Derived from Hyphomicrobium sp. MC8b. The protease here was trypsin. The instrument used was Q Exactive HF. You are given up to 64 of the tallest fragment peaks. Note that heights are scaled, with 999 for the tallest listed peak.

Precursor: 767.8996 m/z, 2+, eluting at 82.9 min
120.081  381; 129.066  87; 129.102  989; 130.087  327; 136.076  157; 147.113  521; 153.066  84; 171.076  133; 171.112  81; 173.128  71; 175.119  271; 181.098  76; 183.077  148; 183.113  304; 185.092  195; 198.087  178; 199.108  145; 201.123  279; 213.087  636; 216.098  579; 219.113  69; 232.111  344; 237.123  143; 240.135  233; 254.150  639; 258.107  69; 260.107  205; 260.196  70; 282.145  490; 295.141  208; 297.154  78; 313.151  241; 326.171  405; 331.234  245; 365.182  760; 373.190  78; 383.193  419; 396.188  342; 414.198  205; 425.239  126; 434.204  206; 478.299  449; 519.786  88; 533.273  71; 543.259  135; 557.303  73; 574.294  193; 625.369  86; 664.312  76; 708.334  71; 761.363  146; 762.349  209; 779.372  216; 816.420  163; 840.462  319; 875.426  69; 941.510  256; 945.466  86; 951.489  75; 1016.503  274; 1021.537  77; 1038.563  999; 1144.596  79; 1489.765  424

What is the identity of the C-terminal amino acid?
Lysine, i.e. K.

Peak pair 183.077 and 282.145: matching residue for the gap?
The gap equals 99.068 and corresponds to valine (V), which has a residue mass of 99.068.

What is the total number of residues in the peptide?
The peptide has 14 residues.

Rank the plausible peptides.
#1 (-17.03)-QAVTNPTNTFFAIK | 0.99

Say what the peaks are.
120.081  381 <Imm-F>; 129.066  87 <?>; 129.102  989 <y1-H2O>; 130.087  327 <y1-NH3>; 136.076  157 <?>; 147.113  521 <y1>; 153.066  84 <?>; 171.076  133 <?>; 171.112  81 <?>; 173.128  71 <?>; 175.119  271 <?>; 181.098  76 <?>; 183.077  148 <b2>; 183.113  304 <?>; 185.092  195 <?>; 198.087  178 <?>; 199.108  145 <?>; 201.123  279 <?>; 213.087  636 <?>; 216.098  579 <?>; 219.113  69 <?>; 232.111  344 <?>; 237.123  143 <?>; 240.135  233 <?>; 254.150  639 <a3>; 258.107  69 <?>; 260.107  205 <?>; 260.196  70 <y2>; 282.145  490 <b3>; 295.141  208 <internal TNP-H2O>; 297.154  78 <?>; 313.151  241 <internal TNP>; 326.171  405 <?>; 331.234  245 <y3>; 365.182  760 <b4-H2O>; 373.190  78 <?>; 383.193  419 <b4>; 396.188  342 <?>; 414.198  205 <internal TNPT>; 425.239  126 <?>; 434.204  206 <?>; 478.299  449 <y4>; 519.786  88 <y9 2+>; 533.273  71 <?>; 543.259  135 <?>; 557.303  73 <?>; 574.294  193 <?>; 625.369  86 <y5>; 664.312  76 <?>; 708.334  71 <internal PTNTFF>; 761.363  146 <?>; 762.349  209 <?>; 779.372  216 <?>; 816.420  163 <?>; 840.462  319 <y7>; 875.426  69 <?>; 941.510  256 <y8>; 945.466  86 <?>; 951.489  75 <?>; 1016.503  274 <?>; 1021.537  77 <y9-NH3>; 1038.563  999 <y9>; 1144.596  79 <?>; 1489.765  424 <?>

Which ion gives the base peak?
m/z 1038.563: y9, the last 9 residues (PTNTFFAIK), charge 1+.

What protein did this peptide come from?
Chaperone protein DnaK (dnaK, A0A1I7NT71, Hyphomicrobium facile), residues 57 to 70 (not unique: other genes encoding it, 1).

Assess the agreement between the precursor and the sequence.
Error +1.2 ppm vs. calculated m/z 767.8986.

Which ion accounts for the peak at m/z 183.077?
That peak, m/z 183.077, is b2: the first 2 residues (QA), charge 1+.